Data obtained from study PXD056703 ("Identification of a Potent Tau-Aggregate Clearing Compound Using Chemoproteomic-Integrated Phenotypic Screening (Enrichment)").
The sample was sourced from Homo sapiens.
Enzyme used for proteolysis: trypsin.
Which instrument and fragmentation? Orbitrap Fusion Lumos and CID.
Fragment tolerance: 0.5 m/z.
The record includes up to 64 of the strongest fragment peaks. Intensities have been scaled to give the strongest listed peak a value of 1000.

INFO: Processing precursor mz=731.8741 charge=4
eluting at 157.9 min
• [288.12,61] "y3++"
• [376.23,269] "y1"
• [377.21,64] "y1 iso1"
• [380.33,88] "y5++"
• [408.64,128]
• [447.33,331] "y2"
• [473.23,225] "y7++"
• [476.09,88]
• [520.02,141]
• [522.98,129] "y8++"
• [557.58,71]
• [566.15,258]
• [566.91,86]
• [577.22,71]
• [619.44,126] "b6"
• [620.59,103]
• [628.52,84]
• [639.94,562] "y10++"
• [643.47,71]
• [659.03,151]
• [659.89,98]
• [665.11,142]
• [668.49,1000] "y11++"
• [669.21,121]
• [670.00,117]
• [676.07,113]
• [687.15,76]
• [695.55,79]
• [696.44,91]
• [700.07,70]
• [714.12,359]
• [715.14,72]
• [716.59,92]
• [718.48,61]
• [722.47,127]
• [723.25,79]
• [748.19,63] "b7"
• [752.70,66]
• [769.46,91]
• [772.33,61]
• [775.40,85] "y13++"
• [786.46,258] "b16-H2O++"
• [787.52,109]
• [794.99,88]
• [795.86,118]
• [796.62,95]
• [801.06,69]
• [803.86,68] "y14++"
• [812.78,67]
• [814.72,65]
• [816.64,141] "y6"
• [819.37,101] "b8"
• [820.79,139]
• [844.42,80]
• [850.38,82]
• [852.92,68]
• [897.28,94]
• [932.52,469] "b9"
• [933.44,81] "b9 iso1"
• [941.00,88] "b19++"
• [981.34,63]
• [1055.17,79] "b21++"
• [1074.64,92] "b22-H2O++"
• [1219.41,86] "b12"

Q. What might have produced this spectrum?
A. SADFVVEAIGDDVGTLGFSVEGPSQAK(tmt) [0.99]

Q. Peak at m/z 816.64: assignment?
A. m/z 816.64: y6, the last 6 residues (GPSQAK), charge 1+.